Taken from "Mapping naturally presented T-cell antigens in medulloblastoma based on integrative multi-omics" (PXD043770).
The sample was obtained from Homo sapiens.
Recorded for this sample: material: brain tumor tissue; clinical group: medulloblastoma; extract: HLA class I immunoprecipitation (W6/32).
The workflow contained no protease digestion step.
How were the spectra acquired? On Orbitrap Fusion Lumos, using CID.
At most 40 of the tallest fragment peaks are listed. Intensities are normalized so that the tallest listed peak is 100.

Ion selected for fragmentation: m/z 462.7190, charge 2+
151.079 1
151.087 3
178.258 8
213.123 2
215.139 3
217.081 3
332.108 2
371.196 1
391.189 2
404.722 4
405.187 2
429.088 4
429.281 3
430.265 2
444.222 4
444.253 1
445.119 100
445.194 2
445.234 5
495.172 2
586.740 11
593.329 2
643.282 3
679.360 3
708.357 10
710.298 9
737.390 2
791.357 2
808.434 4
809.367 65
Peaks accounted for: y2+ +VP at 215.139, y4+ +SK at 430.265, y5+ +Y at 593.329, y6+ +D at 708.357, b2+ +SE at 217.081, b3+ +D at 332.108, b4+ +Y at 495.172, b6+ +SK at 710.298, b7+ +V at 809.367, b7++ at 405.187, b7-H2O+ at 791.357
First choice: SEDYSKVP (almost certain, 99%)
Theoretical neutral mass: 923.4236 Da | Error: -0.2 ppm | Backbone bonds with an ion: 5 of 7 | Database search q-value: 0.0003 | From protein: CD82 antigen (CD82, P27701) | Order taken from the database: S1-E2, S5-K6